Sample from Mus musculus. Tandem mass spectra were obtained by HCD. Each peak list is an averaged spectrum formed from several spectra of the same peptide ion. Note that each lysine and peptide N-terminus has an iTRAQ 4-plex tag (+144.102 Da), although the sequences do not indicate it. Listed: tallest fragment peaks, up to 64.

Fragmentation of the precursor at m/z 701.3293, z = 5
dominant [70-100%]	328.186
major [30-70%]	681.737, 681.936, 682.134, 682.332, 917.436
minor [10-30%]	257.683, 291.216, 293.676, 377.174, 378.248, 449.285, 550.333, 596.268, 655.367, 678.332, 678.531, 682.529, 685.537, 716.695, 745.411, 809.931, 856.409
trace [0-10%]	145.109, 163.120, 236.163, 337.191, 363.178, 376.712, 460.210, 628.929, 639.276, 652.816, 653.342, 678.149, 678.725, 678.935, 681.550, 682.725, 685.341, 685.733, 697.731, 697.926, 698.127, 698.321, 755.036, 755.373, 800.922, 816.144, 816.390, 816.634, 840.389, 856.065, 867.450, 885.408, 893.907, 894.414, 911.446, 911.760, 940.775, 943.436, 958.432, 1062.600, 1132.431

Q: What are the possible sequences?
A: GLRDS[Phospho]PSSSEDREEDEPSSRPVTSQTASK
Reliability: 95%
Also possible: n/a

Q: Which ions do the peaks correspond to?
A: b5-H3PO4²⁺ = 328.186, p-H3PO4⁵⁺+i = 681.936, p-H3PO4⁵⁺+2i = 682.134, p-H3PO4⁵⁺+3i = 682.332, p-H3PO4⁵⁺ = 681.737, y24³⁺ = 917.436, b4²⁺ = 293.676, y14²⁺ = 809.931, y13²⁺ = 745.411, y2 = 378.248, y3 = 449.285, y1 = 291.216, b5²⁺ = 377.174, y4 = 550.333, y18³⁺ = 716.695, b5-H3PO4 = 655.367, y19³⁺+i = 755.373, p-NH3⁵⁺+i = 698.127, p-NH3⁵⁺ = 697.926, cleaved tag = 145.109, p-NH3⁵⁺+2i = 698.321, p-H2O⁵⁺ = 697.731, y19³⁺ = 755.036, y9 = 1062.600, b7-H2O²⁺ = 460.210, b15-H3PO4²⁺+i = 894.414, y14-H2O²⁺ = 800.922, y15²⁺ = 867.450, b15³⁺ = 628.929, b3²⁺ = 236.163, b6-H3PO4²⁺ = 376.712, b16-H3PO4²⁺ = 958.432, b15-H3PO4²⁺ = 893.907

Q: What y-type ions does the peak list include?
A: y1, y2, y3, y4, y9, y13, y14, y15, y18, y19 and y24.